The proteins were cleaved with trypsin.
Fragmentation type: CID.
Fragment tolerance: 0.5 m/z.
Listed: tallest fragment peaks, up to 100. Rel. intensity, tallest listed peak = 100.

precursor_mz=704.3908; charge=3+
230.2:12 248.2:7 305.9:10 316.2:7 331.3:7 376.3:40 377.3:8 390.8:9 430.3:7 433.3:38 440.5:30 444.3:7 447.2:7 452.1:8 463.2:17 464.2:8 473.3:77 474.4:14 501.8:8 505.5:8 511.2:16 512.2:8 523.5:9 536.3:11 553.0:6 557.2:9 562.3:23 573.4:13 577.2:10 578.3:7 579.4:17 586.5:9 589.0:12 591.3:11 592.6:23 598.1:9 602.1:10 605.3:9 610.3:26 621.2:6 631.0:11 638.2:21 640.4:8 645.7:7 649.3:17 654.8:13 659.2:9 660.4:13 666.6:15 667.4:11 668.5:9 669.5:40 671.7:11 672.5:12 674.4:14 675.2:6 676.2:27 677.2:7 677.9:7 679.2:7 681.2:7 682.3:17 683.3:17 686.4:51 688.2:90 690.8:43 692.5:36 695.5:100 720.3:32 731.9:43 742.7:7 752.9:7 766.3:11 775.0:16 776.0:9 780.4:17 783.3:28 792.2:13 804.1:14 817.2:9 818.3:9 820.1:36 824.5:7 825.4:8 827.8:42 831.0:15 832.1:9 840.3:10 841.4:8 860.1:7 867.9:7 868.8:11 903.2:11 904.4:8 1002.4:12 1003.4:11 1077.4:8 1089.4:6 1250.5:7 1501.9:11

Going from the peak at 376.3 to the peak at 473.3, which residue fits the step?
Subtraction gives 97.0, which matches the residue mass of proline (P) (97.1).

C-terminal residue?
K (lysine).

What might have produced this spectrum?
[+229.1629]-EQGMEVVSIEGIHPK[+229.1629]
ID confidence: high

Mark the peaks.
y(3) 2+ = 305.9, a(1) = 331.3, y(1) = 376.3, y(1) 13C = 377.3, y(5) 2+ = 390.8, y(2) = 473.3, y(2) 13C = 474.4, b(7) 2+ = 501.8, y(12) 3+ = 523.5, b(8)-H2O 2+ or y(13)-H2O 3+ = 536.3, b(9) 2+ = 602.1, y(9) 2+ = 605.3, y(3) = 610.3, y(10) 2+ = 654.8, b(10) 2+ = 666.6, y(5) = 780.4, b(13) 2+ = 820.1, y(14)-H2O 2+ = 867.9, b(7) = 1002.4, b(8) = 1089.4, b(12) = 1501.9

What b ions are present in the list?
b7, b8, b9, b10, b12 and b13.

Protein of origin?
Kelch-like ECH-associated protein 1 (KEAP1, Q14145), residues 117 to 131.

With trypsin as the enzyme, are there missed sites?
Zero missed sites.

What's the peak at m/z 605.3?
The peak at m/z 605.3 is y(9) 2+: the last 9 residues (VSIEGIHPK), charge 2+.